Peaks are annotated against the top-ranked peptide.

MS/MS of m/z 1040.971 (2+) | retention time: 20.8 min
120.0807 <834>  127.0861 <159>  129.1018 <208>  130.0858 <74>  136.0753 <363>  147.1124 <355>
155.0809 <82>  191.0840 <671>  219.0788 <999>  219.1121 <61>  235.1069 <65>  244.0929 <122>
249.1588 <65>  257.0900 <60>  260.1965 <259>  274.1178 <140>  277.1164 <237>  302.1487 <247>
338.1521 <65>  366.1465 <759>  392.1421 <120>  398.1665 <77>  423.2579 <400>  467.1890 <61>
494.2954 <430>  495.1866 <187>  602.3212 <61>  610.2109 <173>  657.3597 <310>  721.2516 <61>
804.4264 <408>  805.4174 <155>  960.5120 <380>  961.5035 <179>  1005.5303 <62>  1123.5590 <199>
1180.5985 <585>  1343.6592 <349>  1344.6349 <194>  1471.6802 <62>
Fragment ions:
147.1124: y1 +K
260.1965: y2 +I
423.2579: y3 +Y
494.2954: y4 +A
657.3597: y5 +Y
804.4264: y6 +F
960.5120: y8 +GV
1180.5985: y10 +GY
1343.6592: y11 +Y
219.0788: b2 +M[Oxidation]A
366.1465: b3 +F
495.1866: b4 +E
610.2109: b5 +D
129.1018: y1-H2O
130.0858: y1-NH3
155.0809: b2-CH4SO
302.1487: b3-CH4SO
721.2516: b6-NH3
191.0840: a2
338.1521: a3
219.1121: internal AF
235.1069: internal YA
244.0929: internal DQ
277.1164: internal FE
392.1421: internal FED
398.1665: internal YAY
120.0807: Imm-F
136.0753: Imm-Y
Match: M[Oxidation]AFEDQYGYGVFYAYIK, probability 0.99
Modified residues: oxidation on M1; Molecular formula: C100H133N19O28S; Calculated mass: 2079.9288 Da; Share of listed intensity explained: 86%; Protein match: V-type proton ATPase subunit d (vatD-1, P54641); Location: 309-325

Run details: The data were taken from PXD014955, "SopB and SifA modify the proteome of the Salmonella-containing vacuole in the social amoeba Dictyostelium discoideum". Species listed for the study: Dictyostelium discoideum and Salmonella enterica subsp. enterica serovar Typhimurium str. 14028S. The sample: fraction: gel slice 6. Digest: trypsin. Run on Q Exactive, fragmented with HCD.